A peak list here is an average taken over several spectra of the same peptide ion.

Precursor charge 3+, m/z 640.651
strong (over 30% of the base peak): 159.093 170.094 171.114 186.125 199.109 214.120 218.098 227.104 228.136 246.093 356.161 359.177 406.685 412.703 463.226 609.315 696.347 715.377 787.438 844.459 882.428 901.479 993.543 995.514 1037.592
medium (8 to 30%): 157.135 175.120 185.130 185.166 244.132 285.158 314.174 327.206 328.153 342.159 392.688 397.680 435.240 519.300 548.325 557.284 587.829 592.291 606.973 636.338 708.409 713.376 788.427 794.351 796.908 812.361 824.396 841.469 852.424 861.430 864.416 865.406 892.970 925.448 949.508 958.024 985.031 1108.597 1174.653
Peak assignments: {"609.315": "y(5)", "696.347": "y(6)", "882.428": "y(7)", "995.514": "y(8)", "1108.597": "y(9)", "715.377": "y(12)²⁺", "796.908": "y(13)²⁺", "861.430": "y(14)²⁺", "606.973": "y(15)³⁺", "199.109": "b(2)", "328.153": "b(3)", "812.361": "b(7)", "406.685": "b(7)²⁺", "925.448": "b(8)", "463.226": "b(8)²⁺", "592.291": "y(5)-NH3", "864.416": "y(7)-H2O", "865.406": "y(7)-NH3", "852.424": "y(14)-H2O²⁺", "794.351": "b(7)-H2O", "397.680": "b(7)-H2O²⁺", "171.114": "a(2)", "435.240": "internal-PSHL", "548.325": "internal-PSHLI", "159.093": "imm. W"}
Assignment: TPEYPSHLIWSPNNHK
Est. probability: 0.99
Formula: C88H126N24O25 | Monoisotopic mass: 1918.9326 Da | Share of listed intensity explained: 42% | Bonds covered: 9 of 15 | Order taken from the database: P5-H7, P12-K16

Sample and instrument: Sample origin: Escherichia coli. Tandem mass spectra were obtained by HCD.